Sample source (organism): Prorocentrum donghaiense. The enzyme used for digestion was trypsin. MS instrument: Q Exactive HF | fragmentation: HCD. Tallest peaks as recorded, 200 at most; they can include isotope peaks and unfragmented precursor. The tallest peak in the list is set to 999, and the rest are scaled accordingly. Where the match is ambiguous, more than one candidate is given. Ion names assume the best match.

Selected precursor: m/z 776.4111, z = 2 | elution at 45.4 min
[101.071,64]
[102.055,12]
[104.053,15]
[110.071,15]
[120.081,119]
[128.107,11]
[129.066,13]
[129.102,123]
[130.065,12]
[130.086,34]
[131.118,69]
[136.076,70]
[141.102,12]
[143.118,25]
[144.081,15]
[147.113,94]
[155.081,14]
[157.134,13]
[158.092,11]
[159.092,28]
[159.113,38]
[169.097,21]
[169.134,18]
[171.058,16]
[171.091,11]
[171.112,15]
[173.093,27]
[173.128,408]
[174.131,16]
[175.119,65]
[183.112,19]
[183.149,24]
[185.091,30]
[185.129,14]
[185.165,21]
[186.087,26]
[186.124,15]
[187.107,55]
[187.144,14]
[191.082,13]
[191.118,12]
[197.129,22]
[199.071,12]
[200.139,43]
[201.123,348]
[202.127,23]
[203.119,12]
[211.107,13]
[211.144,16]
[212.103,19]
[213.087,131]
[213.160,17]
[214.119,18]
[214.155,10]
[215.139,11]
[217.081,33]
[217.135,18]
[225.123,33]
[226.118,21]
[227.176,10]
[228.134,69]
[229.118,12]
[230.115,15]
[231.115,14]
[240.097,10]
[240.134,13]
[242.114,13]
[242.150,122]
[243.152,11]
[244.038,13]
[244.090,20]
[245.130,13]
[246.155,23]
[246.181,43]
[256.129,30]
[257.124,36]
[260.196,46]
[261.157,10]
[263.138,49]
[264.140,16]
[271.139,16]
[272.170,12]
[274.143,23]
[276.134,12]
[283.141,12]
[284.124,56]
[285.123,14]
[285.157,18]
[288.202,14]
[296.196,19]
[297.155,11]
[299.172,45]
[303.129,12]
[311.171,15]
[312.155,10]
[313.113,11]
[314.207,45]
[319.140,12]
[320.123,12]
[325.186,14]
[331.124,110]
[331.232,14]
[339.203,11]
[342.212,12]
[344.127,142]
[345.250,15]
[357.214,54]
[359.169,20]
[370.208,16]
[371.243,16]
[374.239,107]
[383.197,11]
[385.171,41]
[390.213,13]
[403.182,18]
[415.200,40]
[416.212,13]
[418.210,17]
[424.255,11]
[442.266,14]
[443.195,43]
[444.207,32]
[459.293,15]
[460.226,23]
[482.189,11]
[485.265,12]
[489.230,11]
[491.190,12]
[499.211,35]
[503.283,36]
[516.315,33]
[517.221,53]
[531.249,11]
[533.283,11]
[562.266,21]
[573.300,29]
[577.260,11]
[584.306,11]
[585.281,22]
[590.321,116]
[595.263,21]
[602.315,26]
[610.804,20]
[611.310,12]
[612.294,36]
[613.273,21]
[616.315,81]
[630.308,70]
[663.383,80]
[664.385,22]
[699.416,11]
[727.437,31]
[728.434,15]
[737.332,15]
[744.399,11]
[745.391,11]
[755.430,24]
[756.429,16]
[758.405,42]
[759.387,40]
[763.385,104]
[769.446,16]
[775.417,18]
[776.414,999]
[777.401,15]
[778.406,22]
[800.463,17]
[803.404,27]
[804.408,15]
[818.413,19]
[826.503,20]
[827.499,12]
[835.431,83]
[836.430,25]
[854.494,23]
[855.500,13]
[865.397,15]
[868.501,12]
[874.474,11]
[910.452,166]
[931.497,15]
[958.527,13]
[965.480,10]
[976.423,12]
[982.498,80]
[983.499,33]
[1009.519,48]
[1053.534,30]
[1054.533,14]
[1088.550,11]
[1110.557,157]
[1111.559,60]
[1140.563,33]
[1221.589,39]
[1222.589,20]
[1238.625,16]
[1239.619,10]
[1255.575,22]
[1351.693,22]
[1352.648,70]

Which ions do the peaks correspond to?
101.071,Imm-Q
120.081,Imm-F
129.102,y1-18
130.086,y1-17
147.113,y1
173.128,a2
174.131,a2 iso1
183.112,b2-18
201.123,b2
202.127,b2 iso1
246.181,y2
257.124,internal QGA
271.139,internal GNV
276.134,internal GAF
296.196,b3-18
299.172,internal LQG
314.207,b3
319.140,internal FGN
320.123,internal FGD
345.250,y3
370.208,internal LQGA
418.210,internal FGNV
424.255,b4-18
442.266,b4
459.293,y4
516.315,y5
610.804,y12-18^2+
611.310,y12-18^2+ iso1
663.383,y6
664.385,y6 iso1
776.414,prec^2+
778.406,y7
835.431,y8
836.430,y8 iso1
965.480,y9-17
982.498,y9
983.499,y9 iso1
1053.534,y10
1054.533,y10 iso1
1110.557,y11
1111.559,y11 iso1
1221.589,y12-17
1222.589,y12-17 iso1
1238.625,y12
1239.619,y12 iso1
1351.693,y13

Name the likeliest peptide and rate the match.
TVLQGAFGDFGNVVK (high, 99%)